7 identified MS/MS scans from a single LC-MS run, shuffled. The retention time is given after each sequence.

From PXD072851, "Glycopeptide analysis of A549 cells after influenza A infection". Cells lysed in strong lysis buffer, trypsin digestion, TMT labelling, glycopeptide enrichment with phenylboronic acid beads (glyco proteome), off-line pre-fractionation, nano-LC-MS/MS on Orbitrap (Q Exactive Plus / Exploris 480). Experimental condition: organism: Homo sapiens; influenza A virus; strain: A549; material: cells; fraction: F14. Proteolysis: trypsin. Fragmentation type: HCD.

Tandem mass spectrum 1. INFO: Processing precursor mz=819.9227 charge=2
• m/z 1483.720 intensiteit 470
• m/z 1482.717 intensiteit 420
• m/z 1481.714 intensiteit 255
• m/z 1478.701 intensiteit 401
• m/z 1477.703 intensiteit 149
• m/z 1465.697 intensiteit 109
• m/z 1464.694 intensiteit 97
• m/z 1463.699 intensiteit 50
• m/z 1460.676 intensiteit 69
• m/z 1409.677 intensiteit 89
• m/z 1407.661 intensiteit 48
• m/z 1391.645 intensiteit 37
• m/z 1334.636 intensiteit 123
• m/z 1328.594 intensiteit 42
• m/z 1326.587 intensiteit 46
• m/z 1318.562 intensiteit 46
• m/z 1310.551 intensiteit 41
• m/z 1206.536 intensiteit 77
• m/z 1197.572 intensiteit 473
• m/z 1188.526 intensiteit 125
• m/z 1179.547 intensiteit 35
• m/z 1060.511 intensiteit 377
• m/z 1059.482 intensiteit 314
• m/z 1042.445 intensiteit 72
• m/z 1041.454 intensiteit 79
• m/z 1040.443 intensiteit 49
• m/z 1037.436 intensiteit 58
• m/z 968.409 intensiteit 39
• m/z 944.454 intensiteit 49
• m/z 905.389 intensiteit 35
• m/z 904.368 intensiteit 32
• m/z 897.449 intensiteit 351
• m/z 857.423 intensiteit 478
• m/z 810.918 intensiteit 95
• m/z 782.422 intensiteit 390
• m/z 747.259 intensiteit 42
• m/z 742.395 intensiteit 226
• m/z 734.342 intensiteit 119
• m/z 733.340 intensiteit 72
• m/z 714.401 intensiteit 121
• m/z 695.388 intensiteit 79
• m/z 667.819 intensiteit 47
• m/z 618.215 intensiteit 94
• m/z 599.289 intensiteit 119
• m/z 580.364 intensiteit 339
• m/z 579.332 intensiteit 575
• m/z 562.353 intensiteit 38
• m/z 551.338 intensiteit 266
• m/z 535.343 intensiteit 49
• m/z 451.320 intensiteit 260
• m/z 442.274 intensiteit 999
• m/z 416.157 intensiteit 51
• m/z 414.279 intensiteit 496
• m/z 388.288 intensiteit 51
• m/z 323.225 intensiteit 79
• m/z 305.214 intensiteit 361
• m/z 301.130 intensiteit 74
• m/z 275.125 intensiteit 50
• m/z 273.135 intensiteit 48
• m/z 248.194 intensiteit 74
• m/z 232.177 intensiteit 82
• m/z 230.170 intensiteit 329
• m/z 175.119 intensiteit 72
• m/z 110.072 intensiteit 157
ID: (tmtpro)-HHYDSDEK(tmtpro)
ID confidence: 99%
Other candidates: none
Peak annotations:
imm H: 110.072
int(HY-28): 273.135
int(HY): 301.130
cleaved tag: 305.214
a1: 414.279
int(HYD): 416.157
b1: 442.274
y1: 451.320
a2: 551.338
y2-18: 562.353
b2: 579.332
y2: 580.364
y7^2: 599.289
y3: 695.388
a3: 714.401
b3: 742.395
y4: 782.422
prec-18^2: 810.918
b4: 857.423
y5: 897.449
b5: 944.454
b6: 1059.482
y6: 1060.511
b7: 1188.526
y7: 1197.572
Retention time: 15.7 min

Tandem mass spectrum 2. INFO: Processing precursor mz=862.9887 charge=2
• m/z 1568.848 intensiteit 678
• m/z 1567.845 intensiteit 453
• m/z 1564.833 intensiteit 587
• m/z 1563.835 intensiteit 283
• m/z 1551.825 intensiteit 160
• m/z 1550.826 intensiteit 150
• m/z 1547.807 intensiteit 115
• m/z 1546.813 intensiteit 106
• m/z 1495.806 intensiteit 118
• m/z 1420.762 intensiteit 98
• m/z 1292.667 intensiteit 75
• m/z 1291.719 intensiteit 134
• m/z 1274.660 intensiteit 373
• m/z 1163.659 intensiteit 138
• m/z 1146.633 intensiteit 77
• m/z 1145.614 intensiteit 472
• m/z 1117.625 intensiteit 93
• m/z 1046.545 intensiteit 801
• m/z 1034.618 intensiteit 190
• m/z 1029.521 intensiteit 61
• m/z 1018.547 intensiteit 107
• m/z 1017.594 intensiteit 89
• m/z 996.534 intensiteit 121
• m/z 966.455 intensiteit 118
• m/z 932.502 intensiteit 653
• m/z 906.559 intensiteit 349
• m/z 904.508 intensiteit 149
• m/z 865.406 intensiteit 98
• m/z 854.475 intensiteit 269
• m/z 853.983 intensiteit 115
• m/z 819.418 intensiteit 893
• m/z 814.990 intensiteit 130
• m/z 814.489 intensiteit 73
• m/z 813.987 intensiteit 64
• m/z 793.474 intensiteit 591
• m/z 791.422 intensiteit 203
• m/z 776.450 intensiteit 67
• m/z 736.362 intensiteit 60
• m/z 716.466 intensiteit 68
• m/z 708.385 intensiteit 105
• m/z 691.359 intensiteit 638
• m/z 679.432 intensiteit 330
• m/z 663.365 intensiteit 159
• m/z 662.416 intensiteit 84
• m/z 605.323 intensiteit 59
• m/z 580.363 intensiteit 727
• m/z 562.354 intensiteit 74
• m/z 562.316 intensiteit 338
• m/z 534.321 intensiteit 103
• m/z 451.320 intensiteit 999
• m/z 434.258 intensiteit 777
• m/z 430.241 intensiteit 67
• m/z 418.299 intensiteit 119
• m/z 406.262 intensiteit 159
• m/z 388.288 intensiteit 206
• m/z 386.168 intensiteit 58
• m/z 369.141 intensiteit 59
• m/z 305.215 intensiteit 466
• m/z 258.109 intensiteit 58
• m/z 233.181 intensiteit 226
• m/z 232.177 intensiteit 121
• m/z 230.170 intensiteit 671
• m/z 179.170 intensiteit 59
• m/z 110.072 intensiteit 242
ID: (tmtpro)-EQEQLNVEK(tmtpro)
ID confidence: 99%
Other candidates: none
Peak annotations:
int(QE): 258.109
cleaved tag: 305.215
int(QEQ): 386.168
a1: 406.262
b1: 434.258
y1: 451.320
a2: 534.321
b2: 562.316
y2-18: 562.354
y2: 580.363
a3: 663.365
y3: 679.432
b3: 691.359
y4-17: 776.450
a4: 791.422
y4: 793.474
b4: 819.418
prec-18^2: 853.983
prec-17^2: 854.475
a5: 904.508
y5: 906.559
b5: 932.502
y6-17: 1017.594
a6: 1018.547
b6-17: 1029.521
y6: 1034.618
b6: 1046.545
a7: 1117.625
b7: 1145.614
y7-17: 1146.633
y7: 1163.659
b8: 1274.660
y8: 1291.719
Retention time: 42.3 min

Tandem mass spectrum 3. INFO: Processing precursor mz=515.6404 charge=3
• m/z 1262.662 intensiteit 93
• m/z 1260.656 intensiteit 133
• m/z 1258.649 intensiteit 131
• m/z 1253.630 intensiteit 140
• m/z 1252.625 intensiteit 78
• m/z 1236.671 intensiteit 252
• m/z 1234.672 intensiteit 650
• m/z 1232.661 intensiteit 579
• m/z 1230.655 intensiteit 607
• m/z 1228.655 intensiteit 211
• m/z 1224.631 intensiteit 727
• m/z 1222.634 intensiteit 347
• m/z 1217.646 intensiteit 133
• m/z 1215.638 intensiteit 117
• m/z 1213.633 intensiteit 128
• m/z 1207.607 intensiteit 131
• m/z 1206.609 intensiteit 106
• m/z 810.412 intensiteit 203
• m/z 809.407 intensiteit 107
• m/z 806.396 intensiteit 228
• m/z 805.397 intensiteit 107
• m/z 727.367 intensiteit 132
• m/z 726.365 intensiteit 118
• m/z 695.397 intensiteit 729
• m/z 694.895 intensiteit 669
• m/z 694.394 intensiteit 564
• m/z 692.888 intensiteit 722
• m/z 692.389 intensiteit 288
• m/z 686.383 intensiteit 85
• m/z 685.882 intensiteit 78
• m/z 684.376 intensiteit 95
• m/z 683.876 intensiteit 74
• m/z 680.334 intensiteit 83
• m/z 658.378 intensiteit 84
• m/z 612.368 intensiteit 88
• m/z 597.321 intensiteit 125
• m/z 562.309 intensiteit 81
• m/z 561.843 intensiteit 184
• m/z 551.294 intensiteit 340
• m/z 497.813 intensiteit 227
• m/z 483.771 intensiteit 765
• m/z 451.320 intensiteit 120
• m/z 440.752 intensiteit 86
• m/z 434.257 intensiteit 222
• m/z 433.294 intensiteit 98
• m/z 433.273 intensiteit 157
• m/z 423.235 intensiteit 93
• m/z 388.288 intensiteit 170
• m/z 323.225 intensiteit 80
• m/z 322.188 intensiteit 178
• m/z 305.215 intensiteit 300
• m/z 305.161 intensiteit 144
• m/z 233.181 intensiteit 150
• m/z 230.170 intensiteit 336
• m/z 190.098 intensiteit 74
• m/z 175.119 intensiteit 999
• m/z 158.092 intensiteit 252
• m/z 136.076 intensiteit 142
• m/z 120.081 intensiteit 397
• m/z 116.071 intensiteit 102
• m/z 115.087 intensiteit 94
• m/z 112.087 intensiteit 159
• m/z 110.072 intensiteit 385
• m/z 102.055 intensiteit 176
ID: (tmtpro)-QK(tmtpro)EQTFR
ID confidence: 99%
Other candidates: none
Peak annotations:
imm E: 102.055
imm R-17: 112.087
imm F: 120.081
y1-17: 158.092
y1: 175.119
y2-17: 305.161
cleaved tag: 305.215
y2: 322.188
y3: 423.235
b1: 433.273
b2^2: 433.294
b3^2: 497.813
y4: 551.294
b4^2: 561.843
b5^2: 612.368
y5: 680.334
Retention time: 22.5 min

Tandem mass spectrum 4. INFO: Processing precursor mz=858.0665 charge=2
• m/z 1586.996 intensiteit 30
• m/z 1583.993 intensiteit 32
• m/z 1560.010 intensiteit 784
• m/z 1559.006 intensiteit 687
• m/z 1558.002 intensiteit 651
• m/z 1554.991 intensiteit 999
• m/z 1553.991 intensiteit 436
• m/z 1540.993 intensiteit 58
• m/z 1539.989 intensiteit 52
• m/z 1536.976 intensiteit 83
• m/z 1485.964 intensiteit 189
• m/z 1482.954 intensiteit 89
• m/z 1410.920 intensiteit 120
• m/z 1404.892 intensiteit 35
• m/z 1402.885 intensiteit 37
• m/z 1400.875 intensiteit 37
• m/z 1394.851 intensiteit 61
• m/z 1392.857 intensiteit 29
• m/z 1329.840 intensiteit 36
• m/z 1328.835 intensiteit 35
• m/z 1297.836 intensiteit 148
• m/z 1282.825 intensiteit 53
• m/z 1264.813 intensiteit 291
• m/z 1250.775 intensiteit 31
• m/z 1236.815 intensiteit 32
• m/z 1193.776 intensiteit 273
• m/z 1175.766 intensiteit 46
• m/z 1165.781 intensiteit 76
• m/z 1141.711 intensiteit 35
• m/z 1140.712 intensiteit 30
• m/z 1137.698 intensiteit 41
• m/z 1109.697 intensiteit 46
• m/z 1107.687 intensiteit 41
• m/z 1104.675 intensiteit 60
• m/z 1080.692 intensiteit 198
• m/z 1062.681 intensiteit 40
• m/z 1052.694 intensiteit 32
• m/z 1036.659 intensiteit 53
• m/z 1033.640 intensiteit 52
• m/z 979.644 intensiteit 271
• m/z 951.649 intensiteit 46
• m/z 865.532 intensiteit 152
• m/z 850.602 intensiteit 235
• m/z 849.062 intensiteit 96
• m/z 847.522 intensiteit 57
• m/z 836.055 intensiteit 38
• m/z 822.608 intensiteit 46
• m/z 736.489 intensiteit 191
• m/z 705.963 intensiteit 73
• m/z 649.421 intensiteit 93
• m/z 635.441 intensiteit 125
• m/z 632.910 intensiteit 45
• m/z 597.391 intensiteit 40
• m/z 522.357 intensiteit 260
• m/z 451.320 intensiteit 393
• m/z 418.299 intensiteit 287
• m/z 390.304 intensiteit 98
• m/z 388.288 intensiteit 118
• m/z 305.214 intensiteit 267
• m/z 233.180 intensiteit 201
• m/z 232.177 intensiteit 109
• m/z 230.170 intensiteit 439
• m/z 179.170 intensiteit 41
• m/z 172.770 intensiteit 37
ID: (tmtpro)-LK(tmtpro)ETLAK(tmtpro)
ID confidence: 99%
Other candidates: none
Peak annotations:
cleaved tag: 305.214
a1: 390.304
b1: 418.299
y1: 451.320
y2: 522.357
b5^2: 597.391
b6^2: 632.910
y3: 635.441
y6^2: 649.421
y4: 736.489
a2: 822.608
y5-18: 847.522
prec-18^2: 849.062
b2: 850.602
y5: 865.532
a3: 951.649
b3: 979.644
a4: 1052.694
b4-18: 1062.681
b4: 1080.692
a5: 1165.781
b5-18: 1175.766
b5: 1193.776
a6: 1236.815
b6: 1264.813
y6: 1297.836
Retention time: 55.1 min

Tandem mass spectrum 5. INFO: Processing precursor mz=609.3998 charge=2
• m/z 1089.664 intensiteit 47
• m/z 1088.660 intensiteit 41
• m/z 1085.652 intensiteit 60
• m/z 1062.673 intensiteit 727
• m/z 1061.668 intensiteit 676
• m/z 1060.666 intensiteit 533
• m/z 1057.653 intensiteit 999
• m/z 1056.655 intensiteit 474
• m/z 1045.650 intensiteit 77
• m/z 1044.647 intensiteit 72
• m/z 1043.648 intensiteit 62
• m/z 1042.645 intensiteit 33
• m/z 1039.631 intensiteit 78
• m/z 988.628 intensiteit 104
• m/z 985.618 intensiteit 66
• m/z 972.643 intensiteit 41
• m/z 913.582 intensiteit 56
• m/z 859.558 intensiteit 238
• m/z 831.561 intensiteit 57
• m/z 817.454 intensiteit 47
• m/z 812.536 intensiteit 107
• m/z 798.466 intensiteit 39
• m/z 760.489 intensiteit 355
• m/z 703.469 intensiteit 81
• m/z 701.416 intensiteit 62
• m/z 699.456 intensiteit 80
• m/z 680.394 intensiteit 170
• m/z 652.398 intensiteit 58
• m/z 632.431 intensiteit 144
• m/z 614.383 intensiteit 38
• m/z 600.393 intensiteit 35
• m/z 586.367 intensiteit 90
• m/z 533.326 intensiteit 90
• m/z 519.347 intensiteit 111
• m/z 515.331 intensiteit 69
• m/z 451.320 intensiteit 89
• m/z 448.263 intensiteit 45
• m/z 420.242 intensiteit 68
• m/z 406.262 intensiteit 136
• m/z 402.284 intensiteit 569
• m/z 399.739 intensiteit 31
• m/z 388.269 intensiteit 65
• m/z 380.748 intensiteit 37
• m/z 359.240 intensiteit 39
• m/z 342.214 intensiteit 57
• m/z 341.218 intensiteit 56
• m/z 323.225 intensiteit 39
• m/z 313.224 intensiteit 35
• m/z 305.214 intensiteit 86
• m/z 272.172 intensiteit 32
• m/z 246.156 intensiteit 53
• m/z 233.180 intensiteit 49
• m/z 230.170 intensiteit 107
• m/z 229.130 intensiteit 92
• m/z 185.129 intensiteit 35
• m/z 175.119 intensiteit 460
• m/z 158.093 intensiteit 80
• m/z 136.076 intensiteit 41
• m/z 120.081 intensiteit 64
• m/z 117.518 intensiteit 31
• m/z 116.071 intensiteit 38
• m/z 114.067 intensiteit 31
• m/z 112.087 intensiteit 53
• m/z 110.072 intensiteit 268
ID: (tmtpro)-TLLAGVIAR
ID confidence: 99%
Other candidates: none
Peak annotations:
imm R-17: 112.087
y1-17: 158.093
y1: 175.119
y2-17: 229.130
y2: 246.156
cleaved tag: 305.214
int(LAGV): 341.218
y3-17: 342.214
y3: 359.240
b1: 406.262
y5: 515.331
b2: 519.347
y6: 586.367
prec-18^2: 600.393
b3: 632.431
y7: 699.456
b4: 703.469
b5: 760.489
y8: 812.536
a6: 831.561
b6: 859.558
b7: 972.643
Retention time: 83.0 min

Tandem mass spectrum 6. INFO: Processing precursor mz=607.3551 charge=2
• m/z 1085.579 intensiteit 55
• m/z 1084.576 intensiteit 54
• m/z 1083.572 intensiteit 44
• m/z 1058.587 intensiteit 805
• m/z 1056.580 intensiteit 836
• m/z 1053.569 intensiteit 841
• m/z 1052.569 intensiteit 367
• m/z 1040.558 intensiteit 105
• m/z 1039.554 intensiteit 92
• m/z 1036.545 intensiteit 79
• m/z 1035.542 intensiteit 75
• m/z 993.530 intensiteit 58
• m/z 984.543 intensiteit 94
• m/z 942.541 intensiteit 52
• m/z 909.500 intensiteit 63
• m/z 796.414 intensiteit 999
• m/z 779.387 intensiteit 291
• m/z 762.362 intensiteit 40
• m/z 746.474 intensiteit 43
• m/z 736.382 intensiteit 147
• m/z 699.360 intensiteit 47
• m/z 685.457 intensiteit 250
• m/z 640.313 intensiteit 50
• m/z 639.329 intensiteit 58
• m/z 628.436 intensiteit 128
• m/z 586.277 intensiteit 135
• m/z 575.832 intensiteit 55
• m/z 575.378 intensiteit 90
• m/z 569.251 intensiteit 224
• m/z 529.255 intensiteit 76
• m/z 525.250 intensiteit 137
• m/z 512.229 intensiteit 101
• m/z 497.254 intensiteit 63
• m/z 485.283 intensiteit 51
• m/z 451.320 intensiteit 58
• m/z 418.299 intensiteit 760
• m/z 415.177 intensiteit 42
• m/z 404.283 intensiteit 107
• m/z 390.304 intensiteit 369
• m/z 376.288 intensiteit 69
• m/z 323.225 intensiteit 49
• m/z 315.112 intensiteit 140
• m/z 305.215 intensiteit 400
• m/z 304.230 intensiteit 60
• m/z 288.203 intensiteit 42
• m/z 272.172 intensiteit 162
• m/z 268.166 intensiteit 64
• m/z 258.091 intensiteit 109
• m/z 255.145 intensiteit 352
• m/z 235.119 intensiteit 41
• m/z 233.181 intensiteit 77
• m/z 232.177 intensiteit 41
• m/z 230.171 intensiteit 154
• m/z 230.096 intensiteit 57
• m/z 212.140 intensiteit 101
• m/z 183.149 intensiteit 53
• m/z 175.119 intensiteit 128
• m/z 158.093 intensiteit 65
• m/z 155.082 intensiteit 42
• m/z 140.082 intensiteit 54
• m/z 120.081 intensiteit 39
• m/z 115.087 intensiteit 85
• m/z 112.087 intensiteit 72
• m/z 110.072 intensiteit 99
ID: (tmtpro)-LPLGPC(cam)PR
ID confidence: 99%
Other candidates: none
Peak annotations:
imm R-17: 112.087
y1-17: 158.093
y1: 175.119
y2-17: 255.145
int(PLG): 268.166
y2: 272.172
cleaved tag: 305.215
int(GPC(cam)): 315.112
a1: 390.304
y3-17: 415.177
b1: 418.299
y4-17: 512.229
int(PLGPC(cam)): 525.250
y4: 529.255
y5-17: 569.251
y5: 586.277
b3: 628.436
b4: 685.457
y6: 699.360
y7-17: 779.387
y7: 796.414
b6: 942.541
Retention time: 56.9 min

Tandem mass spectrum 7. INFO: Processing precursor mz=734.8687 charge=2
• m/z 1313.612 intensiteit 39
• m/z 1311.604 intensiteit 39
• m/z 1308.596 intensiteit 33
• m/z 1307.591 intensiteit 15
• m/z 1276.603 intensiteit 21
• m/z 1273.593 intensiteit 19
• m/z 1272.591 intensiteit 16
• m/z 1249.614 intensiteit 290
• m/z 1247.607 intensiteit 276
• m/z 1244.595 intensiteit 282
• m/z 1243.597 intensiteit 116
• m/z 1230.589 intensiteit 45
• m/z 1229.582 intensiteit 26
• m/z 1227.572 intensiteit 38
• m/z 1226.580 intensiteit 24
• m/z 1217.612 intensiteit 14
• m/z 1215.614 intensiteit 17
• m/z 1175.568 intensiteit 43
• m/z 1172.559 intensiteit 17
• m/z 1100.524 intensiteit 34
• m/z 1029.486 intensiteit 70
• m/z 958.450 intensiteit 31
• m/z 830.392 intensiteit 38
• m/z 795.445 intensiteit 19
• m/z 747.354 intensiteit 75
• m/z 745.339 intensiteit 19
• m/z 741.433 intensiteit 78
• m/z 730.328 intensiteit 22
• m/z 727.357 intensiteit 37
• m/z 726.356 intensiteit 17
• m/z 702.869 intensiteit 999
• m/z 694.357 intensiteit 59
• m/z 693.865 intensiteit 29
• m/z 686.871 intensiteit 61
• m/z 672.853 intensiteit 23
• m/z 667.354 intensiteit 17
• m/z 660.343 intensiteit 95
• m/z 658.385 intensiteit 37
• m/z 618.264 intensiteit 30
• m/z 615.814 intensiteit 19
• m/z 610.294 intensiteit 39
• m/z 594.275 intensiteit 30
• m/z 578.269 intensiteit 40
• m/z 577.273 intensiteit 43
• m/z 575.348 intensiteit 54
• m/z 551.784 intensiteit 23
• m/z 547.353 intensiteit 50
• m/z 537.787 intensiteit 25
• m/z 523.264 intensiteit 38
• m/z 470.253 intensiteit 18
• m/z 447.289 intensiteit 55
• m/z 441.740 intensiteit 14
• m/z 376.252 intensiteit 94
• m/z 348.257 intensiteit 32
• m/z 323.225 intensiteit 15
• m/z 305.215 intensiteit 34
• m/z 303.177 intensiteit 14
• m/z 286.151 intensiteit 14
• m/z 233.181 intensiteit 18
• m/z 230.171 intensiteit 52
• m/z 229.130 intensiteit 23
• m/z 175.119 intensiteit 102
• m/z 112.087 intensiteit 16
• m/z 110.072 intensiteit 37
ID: (tmtpro)-AAQM(ox)HSGYQR
ID confidence: 99%
Other candidates: none
Peak annotations:
imm H: 110.072
imm R-17: 112.087
y1: 175.119
y2-17: 286.151
y2: 303.177
cleaved tag: 305.215
a1: 348.257
b1: 376.252
b2: 447.289
y4: 523.264
a3: 547.353
b3: 575.348
y5: 610.294
b4-64: 658.385
prec-64^2: 702.869
prec-17^2: 726.356
y6-17: 730.328
y6: 747.354
b5-64: 795.445
y7-64: 830.392
y8-64: 958.450
y9-64: 1029.486
b9-18: 1276.603
Retention time: 17.2 min